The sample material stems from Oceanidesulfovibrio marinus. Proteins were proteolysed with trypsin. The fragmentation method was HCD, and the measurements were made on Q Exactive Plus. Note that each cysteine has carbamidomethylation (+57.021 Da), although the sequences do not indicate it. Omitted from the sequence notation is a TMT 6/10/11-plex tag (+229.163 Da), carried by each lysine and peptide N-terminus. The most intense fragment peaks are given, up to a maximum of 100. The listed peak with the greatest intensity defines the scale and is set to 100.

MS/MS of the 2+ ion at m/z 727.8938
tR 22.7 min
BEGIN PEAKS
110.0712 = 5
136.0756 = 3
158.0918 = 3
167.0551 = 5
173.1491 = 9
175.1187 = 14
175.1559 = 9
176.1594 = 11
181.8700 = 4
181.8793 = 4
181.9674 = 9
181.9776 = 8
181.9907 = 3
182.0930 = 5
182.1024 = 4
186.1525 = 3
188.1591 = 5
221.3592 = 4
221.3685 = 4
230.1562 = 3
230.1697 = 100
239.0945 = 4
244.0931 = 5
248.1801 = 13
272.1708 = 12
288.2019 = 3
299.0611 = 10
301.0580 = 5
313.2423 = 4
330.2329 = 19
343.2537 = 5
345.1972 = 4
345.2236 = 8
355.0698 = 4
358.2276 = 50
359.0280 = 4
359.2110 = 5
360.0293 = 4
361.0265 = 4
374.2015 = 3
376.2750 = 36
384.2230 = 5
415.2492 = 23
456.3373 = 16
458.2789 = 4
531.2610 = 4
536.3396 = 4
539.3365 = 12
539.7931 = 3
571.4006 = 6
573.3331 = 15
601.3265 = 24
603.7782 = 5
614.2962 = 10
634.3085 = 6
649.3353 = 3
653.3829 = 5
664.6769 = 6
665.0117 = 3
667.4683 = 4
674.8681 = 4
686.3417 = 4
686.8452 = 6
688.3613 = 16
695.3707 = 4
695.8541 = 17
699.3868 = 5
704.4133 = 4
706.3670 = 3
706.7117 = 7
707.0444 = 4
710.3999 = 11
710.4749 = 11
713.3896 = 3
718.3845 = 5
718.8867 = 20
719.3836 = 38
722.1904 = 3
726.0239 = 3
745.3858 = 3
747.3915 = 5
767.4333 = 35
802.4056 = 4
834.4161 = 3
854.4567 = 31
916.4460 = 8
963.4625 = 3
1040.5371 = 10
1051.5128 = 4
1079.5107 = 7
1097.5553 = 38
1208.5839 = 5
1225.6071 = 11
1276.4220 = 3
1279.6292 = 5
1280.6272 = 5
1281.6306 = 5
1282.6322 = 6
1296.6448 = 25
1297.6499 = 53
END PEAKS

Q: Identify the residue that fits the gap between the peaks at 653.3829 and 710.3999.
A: The step is 57.0170; glycine (G) has residue mass 57.0215 and matches it.

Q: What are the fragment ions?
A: y1 +K = 376.2750 | y2 +Y = 539.3365 | y3 +N = 653.3829 | y4 +G = 710.3999 | y5 +G = 767.4333 | y6 +S = 854.4567 | y7 +W = 1040.5371 | y8 +G = 1097.5553 | b1 +Q = 358.2276 | b2 +G = 415.2492 | b3 +W = 601.3265 | b4 +S = 688.3613 | b5 +G = 745.3858 | b6 +G = 802.4056 | b7 +N = 916.4460 | b8 +Y = 1079.5107 | a1 = 330.2329 | a3 = 573.3331 | a8 = 1051.5128 | p-H2O^2+ = 718.8867 | p-NH3^2+ = 719.3836 | immonium Y = 136.0756 | intact tag = 230.1697

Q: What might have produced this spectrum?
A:
* QGWSGGNYK, probability 0.99

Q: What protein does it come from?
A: Class II fructose-bisphosphate aldolase (E8L03_19360, A0ABX6NJV8), residues 328 to 336 (shared; other genes: 1).